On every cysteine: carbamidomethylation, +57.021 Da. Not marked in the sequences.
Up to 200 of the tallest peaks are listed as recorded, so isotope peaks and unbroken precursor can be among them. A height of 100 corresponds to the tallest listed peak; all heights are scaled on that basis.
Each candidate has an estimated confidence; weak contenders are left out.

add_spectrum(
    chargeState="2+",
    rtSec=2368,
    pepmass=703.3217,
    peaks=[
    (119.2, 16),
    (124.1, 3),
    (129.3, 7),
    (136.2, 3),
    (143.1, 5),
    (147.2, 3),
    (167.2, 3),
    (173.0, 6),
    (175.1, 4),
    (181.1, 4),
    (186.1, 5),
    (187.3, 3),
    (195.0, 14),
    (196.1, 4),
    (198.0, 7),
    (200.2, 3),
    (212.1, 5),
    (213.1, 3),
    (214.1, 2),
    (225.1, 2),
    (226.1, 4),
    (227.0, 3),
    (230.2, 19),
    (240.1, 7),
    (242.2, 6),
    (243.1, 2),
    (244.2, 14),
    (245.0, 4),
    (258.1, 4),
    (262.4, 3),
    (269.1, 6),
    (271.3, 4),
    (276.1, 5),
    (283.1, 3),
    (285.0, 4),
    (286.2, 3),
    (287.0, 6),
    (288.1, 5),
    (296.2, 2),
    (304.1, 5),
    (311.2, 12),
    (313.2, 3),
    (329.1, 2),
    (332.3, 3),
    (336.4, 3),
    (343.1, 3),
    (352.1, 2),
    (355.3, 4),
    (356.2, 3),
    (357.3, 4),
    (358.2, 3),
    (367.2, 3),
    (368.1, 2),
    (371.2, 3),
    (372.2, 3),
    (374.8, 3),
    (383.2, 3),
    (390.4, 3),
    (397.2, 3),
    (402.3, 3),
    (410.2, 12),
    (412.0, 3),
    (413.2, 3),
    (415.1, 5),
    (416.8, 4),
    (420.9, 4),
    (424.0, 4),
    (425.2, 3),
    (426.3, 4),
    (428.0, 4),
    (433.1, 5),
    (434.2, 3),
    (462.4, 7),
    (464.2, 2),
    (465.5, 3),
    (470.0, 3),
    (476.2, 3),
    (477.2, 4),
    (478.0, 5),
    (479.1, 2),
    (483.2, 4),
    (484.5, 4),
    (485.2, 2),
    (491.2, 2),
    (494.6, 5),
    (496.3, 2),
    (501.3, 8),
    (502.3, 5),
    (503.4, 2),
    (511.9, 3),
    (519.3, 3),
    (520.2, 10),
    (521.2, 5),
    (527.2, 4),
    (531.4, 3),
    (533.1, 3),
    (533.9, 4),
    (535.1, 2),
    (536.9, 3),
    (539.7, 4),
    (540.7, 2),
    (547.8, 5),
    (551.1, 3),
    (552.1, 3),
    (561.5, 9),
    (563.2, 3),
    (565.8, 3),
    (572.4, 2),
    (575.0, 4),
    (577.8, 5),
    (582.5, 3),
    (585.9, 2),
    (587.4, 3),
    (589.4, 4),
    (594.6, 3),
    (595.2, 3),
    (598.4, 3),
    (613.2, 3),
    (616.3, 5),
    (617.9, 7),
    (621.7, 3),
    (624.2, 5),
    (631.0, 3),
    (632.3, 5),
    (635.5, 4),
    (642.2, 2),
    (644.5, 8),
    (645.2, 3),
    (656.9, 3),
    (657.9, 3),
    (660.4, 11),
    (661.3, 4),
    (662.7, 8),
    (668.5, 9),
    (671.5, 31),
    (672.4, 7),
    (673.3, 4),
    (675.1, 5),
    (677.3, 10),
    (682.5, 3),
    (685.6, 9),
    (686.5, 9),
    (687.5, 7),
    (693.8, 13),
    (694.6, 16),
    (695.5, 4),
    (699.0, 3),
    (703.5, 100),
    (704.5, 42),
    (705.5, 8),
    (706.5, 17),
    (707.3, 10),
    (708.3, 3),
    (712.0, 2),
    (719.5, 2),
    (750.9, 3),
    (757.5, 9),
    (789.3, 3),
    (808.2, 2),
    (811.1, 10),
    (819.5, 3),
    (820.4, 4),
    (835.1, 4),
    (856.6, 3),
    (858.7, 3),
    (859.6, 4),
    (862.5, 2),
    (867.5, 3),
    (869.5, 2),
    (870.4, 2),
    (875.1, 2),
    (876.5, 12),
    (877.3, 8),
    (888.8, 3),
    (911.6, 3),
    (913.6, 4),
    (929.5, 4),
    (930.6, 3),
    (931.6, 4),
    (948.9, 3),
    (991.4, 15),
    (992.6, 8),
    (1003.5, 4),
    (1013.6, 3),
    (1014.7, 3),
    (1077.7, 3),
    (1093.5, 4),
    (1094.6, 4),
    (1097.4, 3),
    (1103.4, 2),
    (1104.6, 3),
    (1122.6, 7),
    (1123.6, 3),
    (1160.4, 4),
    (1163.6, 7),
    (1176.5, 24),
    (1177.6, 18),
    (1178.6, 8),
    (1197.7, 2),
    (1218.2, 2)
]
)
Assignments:
175.1: y1 +R
304.1: y2 +E
520.2: y4 +SE
706.5: y5 +W
819.5: y6 +L
410.2: y6^2+
876.5: y7 +G
991.4: y8 +D
496.3: y8^2+
1176.5: y10 +GQ
230.2: b2 +TQ
415.1: b4 +GQ
212.1: b2-H2O
269.1: b3-H2O
397.2: b4-H2O
869.5: b8-NH3
694.6: prec-H2O^2+
707.3: y5 13C
877.3: y7 13C
992.6: y8 13C
1177.6: y10 13C
Proposed sequence: TQGQDGLWSEER
Probability correct: 0.99
Other possibilities: none close
Modifications: none | Formula: C58H88N18O23 | Calculated monoisotopic mass: 1404.6270 Da | Matched intensity: 18% | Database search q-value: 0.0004 | Protein match: Squalene--hopene cyclase (shc, A0A1S1NYH7) | Protein positions: 612-623 | Observed mass: 1404.629 Da | Order not fixed by the main ion series: T1-Q2, G3-Q4, S9-E10

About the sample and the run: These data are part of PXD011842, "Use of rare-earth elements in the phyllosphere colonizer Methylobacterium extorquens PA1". Sample organism: Methylorubrum extorquens PA1. Experimental condition: strain: PA1; material: bacterial cells. Proteolysis: trypsin. Peptides were fragmented with HCD and the spectra were recorded on Orbitrap Fusion. Fragment m/z values are accurate only to about 0.5.